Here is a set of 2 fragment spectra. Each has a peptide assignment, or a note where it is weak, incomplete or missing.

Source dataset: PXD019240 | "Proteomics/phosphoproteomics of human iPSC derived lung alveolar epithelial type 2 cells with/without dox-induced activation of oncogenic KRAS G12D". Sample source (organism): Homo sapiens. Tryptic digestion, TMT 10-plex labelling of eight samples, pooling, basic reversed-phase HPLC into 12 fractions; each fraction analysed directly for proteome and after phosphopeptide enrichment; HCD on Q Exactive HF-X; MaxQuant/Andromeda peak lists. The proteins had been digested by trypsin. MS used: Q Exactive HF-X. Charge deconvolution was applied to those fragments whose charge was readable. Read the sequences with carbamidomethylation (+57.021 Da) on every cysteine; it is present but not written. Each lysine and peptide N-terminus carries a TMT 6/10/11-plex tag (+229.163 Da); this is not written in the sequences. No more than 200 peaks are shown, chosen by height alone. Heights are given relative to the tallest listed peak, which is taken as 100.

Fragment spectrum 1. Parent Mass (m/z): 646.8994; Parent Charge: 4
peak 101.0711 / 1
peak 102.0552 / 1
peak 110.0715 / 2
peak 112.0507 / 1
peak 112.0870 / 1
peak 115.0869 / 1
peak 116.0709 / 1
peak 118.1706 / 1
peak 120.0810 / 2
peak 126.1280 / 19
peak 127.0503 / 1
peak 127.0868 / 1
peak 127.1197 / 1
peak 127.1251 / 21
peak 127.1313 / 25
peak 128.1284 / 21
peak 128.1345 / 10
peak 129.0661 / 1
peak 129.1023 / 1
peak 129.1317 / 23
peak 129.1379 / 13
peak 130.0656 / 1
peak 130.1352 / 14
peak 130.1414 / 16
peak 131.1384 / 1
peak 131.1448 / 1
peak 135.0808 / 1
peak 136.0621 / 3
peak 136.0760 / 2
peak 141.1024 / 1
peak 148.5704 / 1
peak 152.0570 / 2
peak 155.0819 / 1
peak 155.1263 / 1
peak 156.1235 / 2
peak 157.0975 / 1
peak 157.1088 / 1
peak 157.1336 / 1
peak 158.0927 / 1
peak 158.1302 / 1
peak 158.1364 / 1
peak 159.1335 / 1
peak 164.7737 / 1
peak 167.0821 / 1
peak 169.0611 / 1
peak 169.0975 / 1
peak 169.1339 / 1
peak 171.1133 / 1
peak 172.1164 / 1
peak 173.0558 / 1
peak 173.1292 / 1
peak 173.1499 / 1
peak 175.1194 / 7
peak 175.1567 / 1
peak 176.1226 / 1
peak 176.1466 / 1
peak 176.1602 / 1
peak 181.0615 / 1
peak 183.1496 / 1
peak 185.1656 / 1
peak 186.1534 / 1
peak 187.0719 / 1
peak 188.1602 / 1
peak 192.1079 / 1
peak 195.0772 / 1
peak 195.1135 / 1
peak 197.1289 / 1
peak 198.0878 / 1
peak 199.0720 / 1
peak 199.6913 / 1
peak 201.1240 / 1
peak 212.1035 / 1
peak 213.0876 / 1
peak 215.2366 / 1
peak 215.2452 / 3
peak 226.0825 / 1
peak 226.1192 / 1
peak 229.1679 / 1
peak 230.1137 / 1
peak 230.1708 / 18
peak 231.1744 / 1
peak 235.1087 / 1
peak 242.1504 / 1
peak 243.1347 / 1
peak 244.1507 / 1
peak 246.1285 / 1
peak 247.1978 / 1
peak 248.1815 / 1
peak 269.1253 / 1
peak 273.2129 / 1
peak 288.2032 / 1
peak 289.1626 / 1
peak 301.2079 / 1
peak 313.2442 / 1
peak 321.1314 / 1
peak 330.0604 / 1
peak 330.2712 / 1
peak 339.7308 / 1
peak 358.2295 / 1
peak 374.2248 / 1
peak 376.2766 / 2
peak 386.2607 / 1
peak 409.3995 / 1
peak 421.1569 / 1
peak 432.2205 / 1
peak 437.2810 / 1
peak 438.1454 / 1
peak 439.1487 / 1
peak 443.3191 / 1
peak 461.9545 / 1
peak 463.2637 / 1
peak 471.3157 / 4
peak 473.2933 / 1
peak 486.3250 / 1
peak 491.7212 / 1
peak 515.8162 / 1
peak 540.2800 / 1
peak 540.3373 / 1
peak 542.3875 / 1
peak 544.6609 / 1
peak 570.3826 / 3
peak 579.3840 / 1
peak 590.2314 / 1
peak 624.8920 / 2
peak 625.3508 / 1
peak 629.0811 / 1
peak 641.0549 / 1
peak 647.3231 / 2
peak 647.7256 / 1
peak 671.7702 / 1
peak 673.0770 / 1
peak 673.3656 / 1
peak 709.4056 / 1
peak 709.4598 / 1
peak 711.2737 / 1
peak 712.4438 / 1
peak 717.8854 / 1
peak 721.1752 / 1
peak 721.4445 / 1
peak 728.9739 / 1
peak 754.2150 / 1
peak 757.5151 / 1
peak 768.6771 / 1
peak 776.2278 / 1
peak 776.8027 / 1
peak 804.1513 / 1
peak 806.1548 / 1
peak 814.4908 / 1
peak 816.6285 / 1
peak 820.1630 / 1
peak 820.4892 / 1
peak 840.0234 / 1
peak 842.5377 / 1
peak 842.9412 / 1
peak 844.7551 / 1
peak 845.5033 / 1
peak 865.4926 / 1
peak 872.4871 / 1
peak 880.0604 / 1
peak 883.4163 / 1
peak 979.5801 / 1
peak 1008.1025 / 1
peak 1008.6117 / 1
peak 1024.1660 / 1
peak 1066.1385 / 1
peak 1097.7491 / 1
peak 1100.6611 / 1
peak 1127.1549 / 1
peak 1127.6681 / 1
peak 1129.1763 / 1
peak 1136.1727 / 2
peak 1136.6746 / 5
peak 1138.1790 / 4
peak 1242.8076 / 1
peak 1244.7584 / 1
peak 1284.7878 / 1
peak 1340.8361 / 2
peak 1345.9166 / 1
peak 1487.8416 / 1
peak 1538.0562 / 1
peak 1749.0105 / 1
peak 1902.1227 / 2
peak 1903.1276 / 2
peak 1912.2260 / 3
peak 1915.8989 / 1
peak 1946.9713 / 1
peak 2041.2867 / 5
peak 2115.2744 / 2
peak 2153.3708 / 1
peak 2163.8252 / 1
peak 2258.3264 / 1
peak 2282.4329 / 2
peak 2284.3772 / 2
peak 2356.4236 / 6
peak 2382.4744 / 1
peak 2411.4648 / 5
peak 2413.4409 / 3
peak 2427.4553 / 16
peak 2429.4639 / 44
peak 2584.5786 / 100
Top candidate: AGLVIGKGGETIKQLQER
Certainty: strong
Also possible: none
PTMs: only the fixed ones; Matched intensity: 65%
Peaks accounted for: immonium Q (101.07) | immonium E (102.06) | immonium R-NH3 (112.09) | reporter ion (126.13) | reporter ion (127.12) | reporter ion (127.13) | reporter ion (127.13) | reporter ion (128.13) | reporter ion (128.13) | reporter ion (129.13) | reporter ion (129.14) | reporter ion (130.14) | reporter ion (130.14) | reporter ion (131.14) | reporter ion (131.14) | y1-H2O (157.11) | y1-NH3 (158.09) | y1 (175.12) | y1 13C (176.12) | tag ion (230.17) | tag ion 13C (231.17) | a1 (273.21) | b1 (301.21) | b2 (358.23) | y3 (432.22) | a3 (443.32) | b3 (471.32) | y6^2+ (515.82) | a4 (542.39) | b4 (570.38) | y5 (673.37) | b11-H2O^2+ (712.44) | b11^2+ (721.44) | y14^2+ (1008.10) | y14^2+ 13C (1008.61) | b7 (1097.75) | y8 (1244.76) | b10 (1340.84) | y11 (1487.84) | y13 (1902.12) | y13 13C (1903.13) | b13 (1912.23) | b15 (2153.37) | y17 (2284.38) | parent (2584.58)

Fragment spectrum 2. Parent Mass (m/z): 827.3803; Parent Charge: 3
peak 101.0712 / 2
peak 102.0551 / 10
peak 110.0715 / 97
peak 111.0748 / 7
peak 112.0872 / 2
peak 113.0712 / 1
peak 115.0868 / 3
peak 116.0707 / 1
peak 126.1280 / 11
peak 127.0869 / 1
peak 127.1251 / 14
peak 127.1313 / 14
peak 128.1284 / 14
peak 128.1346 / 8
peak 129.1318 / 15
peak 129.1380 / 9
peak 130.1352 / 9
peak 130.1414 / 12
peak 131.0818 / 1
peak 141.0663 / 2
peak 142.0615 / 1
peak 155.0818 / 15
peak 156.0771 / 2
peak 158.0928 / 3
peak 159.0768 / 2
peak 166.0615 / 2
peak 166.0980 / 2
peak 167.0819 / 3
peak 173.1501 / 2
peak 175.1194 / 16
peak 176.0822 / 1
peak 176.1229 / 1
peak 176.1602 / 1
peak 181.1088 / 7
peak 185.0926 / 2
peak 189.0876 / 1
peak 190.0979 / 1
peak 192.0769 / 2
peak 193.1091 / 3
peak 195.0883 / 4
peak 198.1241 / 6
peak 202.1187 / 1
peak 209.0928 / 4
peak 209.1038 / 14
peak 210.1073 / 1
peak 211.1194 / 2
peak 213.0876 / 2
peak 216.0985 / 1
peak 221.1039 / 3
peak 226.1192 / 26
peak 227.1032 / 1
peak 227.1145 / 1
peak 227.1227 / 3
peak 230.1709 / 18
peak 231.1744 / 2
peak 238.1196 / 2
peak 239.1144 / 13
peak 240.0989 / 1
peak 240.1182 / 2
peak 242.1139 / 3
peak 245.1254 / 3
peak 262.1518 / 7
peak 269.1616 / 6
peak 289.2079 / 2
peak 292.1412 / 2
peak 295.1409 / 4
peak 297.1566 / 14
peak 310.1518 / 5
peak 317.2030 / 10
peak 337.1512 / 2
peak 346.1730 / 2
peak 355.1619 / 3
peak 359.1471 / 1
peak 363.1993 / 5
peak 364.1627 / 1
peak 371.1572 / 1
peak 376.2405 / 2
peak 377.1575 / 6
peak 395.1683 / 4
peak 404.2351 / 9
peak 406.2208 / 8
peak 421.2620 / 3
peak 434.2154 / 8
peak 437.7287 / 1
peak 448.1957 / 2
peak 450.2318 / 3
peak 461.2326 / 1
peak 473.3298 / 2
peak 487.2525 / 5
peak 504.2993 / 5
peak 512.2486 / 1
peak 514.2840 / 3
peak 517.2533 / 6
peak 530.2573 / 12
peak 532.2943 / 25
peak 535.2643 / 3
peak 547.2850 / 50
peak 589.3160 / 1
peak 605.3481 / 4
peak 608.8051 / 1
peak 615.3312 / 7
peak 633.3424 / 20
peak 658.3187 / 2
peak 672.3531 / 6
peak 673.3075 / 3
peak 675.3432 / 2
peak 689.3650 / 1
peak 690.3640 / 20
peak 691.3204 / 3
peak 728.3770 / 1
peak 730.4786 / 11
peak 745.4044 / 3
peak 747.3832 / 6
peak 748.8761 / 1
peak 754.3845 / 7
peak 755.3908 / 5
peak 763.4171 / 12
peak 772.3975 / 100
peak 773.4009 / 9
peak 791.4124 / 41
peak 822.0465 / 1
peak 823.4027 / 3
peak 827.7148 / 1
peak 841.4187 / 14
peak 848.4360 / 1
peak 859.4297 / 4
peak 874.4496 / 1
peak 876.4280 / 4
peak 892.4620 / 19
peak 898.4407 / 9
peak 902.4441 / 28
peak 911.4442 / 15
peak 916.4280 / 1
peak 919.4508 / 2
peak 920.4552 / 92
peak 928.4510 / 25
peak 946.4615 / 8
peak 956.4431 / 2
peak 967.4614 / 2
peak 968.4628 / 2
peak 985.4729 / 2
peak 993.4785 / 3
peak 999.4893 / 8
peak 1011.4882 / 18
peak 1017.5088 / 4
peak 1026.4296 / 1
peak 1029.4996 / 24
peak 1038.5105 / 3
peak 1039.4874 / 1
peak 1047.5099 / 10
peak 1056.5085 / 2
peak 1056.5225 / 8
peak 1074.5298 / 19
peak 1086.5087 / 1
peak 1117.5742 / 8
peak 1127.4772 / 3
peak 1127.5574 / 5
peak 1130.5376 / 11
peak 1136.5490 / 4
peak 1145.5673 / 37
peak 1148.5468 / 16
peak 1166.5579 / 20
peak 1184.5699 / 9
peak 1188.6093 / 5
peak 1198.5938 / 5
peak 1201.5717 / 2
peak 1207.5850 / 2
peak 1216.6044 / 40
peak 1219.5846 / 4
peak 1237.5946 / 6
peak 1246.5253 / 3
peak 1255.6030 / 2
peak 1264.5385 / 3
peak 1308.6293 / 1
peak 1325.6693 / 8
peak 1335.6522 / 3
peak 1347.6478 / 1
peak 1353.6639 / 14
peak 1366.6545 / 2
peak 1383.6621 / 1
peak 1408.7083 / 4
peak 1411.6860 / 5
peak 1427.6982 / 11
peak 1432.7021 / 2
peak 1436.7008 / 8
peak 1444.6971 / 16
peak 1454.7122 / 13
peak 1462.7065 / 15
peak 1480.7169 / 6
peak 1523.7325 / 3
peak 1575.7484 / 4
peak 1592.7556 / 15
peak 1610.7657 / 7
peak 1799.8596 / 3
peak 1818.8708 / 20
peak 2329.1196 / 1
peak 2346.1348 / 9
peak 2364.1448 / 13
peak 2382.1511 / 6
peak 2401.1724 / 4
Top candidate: SSQTGTEPGAAHTSS(+79.97)PQPSTSR
Certainty: moderate
Also possible: SSQTGTEPGAAHTS(+79.97)SPQPSTSR, very weak
Positional isomers that this scan does not fully resolve.
Peaks accounted for (first sequence): immonium Q (101.07) | immonium E (102.06) | immonium H (110.07) | immonium H 13C (111.07) | immonium R-NH3 (112.09) | reporter ion (126.13) | internal PG-CO (127.09) | reporter ion (127.13) | reporter ion (127.13) | reporter ion (128.13) | reporter ion (128.13) | reporter ion (129.13) | reporter ion (129.14) | reporter ion (130.14) | reporter ion (130.14) | internal TG-CO (131.08) | internal TG-H2O (141.07) | internal PG (155.08) | y1-NH3 (158.09) | internal TG (159.08) | internal PS-H2O (167.08) | y1 (175.12) | y1 13C (176.12) | internal AH-CO (181.11) | internal PS (185.09) | internal TS (189.09) | internal PQ-CO (198.12) | internal EP-H2O (209.09) | internal AH (209.10) | internal AH 13C (210.11) | internal HT-CO (211.12) | internal SQ (216.10) | internal HT-H2O (221.10) | internal PQ (226.12) | internal EP (227.10) | internal PQ 13C (227.12) | tag ion (230.17) | tag ion 13C (231.17) | internal HT (239.11) | internal HT 13C (240.12) | y2-NH3 (245.13) | y2 (262.15) | a1 (289.21) | internal AHT-H2O (292.14) | internal PGAA (297.16) | internal AHT (310.15) | b1 (317.20) | y3-NH3 (346.17) | internal EPGA (355.16) | y3 (363.20) | a2 (376.24) | b2 (404.24) | internal PGAAH (434.22) | y4 (450.23) | a3 (504.30) | b3-H2O (514.28) | y5-NH3 (530.26) | b3 (532.29) | internal PGAAHT (535.26) | y5 (547.29) | a4 (605.35) | b4-H2O (615.33) | b4 (633.34) | y6-NH3 (658.32) | b5-H2O (672.35) | y6 (675.34) | b5 (690.36) | y7-H2O (754.38) | y7-H2O 13C (755.39) | a6 (763.42) | y7 (772.40) | y7 13C (773.40) | b6 (791.41) | y8-H3PO4 (841.42) | a7 (892.46) | b7-H2O (902.44) | b7 (920.46) | y9-H3PO4 (928.45) | b8-H2O (999.49) | b8 (1017.51) | y9 (1026.43) | y10-H3PO4 (1029.50) | b9-H2O (1056.52) | b9 (1074.53) | a10 (1117.57) | y10 (1127.48) | b10-H2O (1127.56) | b10 (1145.57) | y11-H3PO4 (1166.56) | a11 (1188.61) | b11-H2O (1198.59) | b11 (1216.60) | y12-H3PO4 (1237.59) | y11-H2O (1246.53) | y11 (1264.54) | y13-H3PO4 (1308.63) | a12 (1325.67) | b12-H2O (1335.65) | b12 (1353.66) | b13-H2O (1436.70) | b13 (1454.71) | y15-H3PO4 (1462.71) | b14-H2O (1523.73) | b15-H3PO4 (1610.77)